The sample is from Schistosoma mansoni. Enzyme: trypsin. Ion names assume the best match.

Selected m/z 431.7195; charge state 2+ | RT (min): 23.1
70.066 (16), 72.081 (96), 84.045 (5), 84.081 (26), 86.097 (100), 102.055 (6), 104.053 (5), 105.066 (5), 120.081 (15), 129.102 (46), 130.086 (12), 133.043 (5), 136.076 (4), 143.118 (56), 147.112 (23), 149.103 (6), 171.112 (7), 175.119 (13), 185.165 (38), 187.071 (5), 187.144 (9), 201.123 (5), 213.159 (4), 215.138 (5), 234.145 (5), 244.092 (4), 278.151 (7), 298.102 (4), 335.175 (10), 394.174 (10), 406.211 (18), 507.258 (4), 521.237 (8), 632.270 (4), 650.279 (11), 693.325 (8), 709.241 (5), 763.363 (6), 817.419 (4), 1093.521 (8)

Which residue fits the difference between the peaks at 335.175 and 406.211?
A gap of 71.036 fits alanine (A), residue mass 71.037.

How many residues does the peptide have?
Residue count: 8.

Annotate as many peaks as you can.
147.112 → y1 +K
278.151 → y2 +M
335.175 → y3 +G
406.211 → y4 +A
521.237 → y5 +D
650.279 → y6 +E
763.363 → y7 +L
213.159 → b2 +VL
129.102 → y1-H2O
130.086 → y1-NH3
632.270 → y6-H2O
185.165 → a2
187.071 → int DA
244.092 → int DAG
72.081 → V immonium
84.045 → E-H2O immonium
84.081 → K-NH3 immonium
86.097 → L/I immonium
102.055 → E immonium
104.053 → M immonium

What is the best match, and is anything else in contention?
VLEDAGMK [99%]

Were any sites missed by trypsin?
No, none.

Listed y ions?
y1, y2, y3, y4, y5, y6 and y7.

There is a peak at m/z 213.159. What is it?
Ion: b2. m/z: 213.159. Corresponds to the first 2 residues (VL), charge 1+.